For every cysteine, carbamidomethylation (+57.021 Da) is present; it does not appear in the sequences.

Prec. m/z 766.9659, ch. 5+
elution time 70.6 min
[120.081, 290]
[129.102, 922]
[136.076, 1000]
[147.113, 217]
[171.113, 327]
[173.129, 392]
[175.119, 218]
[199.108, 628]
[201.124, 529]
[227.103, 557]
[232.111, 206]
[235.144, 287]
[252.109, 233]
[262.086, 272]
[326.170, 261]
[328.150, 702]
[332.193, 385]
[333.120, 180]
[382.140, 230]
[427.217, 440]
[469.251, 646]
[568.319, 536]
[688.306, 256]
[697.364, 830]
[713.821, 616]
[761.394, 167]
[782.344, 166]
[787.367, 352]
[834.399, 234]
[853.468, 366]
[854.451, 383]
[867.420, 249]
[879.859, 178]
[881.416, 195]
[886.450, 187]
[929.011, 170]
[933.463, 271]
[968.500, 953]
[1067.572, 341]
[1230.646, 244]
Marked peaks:
147.113,y1
332.193,y3
469.251,y4
568.319,y5
697.364,y6
129.102,y1-H2O
201.124,y2-NH3
326.170,internal-PEV
427.217,internal-PEVT
120.081,immonium F
136.076,immonium Y
Proposed peptide: (+42.01)-TPEVTCVVVDVSQEDPEVQFNWYVDGVEVHNAK
Confidence: 0.60

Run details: Organism: Homo sapiens. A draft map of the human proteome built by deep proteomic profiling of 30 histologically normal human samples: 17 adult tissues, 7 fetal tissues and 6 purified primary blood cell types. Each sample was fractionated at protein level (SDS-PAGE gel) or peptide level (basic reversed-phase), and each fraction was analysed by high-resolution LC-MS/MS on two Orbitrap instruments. Sample conditions: clinical group: histologically normal; time: fetal; material: gut; extract: basic reversed-phase peptide fractionation; method: basic reversed-phase fractionation, LTQ Orbitrap Elite; fraction: 06. Digestion enzyme: trypsin. For these spectra the fragmentation method was HCD.